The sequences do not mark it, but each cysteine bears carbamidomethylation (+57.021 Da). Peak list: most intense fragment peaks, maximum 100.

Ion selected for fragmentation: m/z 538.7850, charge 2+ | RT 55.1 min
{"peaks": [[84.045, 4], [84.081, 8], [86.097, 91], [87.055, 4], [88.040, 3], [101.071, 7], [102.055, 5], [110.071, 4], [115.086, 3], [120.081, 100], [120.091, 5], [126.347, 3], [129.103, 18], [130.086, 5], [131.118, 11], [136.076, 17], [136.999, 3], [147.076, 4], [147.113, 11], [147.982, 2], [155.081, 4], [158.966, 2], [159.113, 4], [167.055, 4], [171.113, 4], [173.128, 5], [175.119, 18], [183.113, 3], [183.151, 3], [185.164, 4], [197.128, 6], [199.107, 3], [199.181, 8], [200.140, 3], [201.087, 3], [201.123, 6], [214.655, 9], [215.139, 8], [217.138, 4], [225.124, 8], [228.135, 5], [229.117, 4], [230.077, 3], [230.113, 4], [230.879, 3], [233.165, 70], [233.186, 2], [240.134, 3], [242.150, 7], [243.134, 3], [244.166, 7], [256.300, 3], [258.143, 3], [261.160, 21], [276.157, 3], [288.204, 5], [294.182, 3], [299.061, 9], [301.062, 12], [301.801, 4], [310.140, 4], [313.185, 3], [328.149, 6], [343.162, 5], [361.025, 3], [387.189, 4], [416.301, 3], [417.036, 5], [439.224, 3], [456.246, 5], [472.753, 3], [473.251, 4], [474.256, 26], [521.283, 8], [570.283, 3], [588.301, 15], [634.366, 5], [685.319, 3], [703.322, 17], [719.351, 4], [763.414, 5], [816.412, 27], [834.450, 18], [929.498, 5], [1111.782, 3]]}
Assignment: FLIDNPTEK
Conf.: secure, 99%
PTMs: none
Molecular formula: C49H77N11O16
Calculated mass: 1075.5550 Da
Mass error: +0.4 ppm
Bond coverage: 7 of 8
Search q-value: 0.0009
Protein: Cleavage and polyadenylation specificity factor subunit 2 (Cpsf2, O35218)
Position in protein: 367-375
Peak labels: {"imm. E-H2O": 84.05, "imm. K-NH3": 84.08, "imm. L/I": 86.10, "imm. N": 87.06, "imm. D": 88.04, "imm. E": 102.06, "imm. F": 120.08, "y1-H2O": 129.10, "y1-NH3": 130.09, "y1": 147.11, "internal PT-CO": 171.11, "internal PT": 199.11, "y4-NH3^2": 229.12, "internal DN": 230.08, "a2": 233.17, "y2-H2O": 258.14, "b2": 261.16, "y2": 276.16, "internal PTE-H2O": 310.14, "internal PTE": 328.15, "y6-H2O^2": 343.16, "y4-H2O": 456.25, "y4": 474.26, "y5-H2O": 570.28, "y5": 588.30, "y6-H2O": 685.32, "y6": 703.32, "y7": 816.41, "y8": 929.50}

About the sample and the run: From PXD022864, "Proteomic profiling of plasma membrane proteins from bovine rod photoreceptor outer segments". The study's record names Bos taurus and Mus musculus. Sample details: material: retina serial section; section number: 6. Proteins were cut into peptides with trypsin. Fragment spectra were generated by HCD and measured on Q Exactive HF.